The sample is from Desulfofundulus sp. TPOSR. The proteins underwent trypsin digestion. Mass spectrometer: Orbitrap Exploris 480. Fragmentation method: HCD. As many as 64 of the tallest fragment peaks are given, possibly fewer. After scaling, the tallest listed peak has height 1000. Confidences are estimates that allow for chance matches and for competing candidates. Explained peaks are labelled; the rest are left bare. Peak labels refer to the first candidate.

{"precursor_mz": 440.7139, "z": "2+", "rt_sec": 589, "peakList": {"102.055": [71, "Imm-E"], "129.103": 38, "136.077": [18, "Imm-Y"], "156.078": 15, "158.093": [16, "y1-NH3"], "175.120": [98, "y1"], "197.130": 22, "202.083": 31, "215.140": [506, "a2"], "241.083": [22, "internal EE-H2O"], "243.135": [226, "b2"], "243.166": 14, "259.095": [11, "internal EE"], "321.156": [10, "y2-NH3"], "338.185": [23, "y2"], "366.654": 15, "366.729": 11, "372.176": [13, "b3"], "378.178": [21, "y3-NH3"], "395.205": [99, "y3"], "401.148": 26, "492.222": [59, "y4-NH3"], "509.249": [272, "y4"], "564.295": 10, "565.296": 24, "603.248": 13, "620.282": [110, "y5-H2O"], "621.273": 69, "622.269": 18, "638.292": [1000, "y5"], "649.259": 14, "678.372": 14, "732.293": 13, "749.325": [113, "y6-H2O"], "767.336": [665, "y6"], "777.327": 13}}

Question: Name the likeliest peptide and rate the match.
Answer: LEENGYR (almost certain, 99%)

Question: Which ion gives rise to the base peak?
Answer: Ion: y5. m/z: 638.292. Corresponds to the last 5 residues (ENGYR), charge 1+.

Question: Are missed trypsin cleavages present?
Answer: Zero missed sites.